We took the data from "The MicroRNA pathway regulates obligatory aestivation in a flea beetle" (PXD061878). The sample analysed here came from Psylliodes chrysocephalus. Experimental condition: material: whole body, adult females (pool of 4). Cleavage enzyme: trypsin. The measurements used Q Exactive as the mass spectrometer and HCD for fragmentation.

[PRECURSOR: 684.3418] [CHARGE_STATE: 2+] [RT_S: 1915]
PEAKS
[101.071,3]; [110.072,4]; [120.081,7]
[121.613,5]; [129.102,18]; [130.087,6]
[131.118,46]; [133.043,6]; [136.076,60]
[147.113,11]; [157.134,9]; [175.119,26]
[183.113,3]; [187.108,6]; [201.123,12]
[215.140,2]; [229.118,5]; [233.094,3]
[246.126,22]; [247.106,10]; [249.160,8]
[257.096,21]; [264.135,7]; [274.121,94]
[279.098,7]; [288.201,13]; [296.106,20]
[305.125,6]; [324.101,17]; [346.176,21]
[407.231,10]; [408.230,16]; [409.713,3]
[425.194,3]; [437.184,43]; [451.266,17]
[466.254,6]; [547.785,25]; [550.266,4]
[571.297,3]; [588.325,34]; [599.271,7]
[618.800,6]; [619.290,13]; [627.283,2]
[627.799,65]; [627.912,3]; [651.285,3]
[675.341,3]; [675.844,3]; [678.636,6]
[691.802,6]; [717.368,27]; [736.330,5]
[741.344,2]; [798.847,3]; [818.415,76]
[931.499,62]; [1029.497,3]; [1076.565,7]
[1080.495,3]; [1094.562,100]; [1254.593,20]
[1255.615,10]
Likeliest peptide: IC[Carbamidomethyl]YLTEHYLR
Estimated confidence: 99%
Elemental formula: C62H94N16O17S
Share of listed intensity explained: 72%
Bond coverage: 9 of 9
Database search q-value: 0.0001
Protein's organism: Psylliodes chrysocephalus
Neutral mass: 1366.669 Da
Order taken from the database: none
Fragment ions: 1094.562 (y8), 274.121 (b2), 818.415 (y6), 627.799 (y9^2), 931.499 (y7), 136.076 (imm Y), 437.184 (b3), 588.325 (y4), 717.368 (y5), 175.119 (y1), 547.785 (y8^2), 246.126 (a2), 296.106 (int. C[Carbamidomethyl]Y-CO), 1254.593 (y9), 324.101 (int. C[Carbamidomethyl]Y), 451.266 (y3), 288.201 (y2), 619.290 (y9-NH3^2), 618.800 (y9-H2O^2), 133.043 (imm C(cam)), 466.254 (y7^2), 550.266 (b4), 110.072 (imm H), 571.297 (y4-NH3), 409.713 (y6^2), 675.844 (precursor-H2O^2 iso1), 675.341 (precursor-H2O^2), 215.140 (int. LT)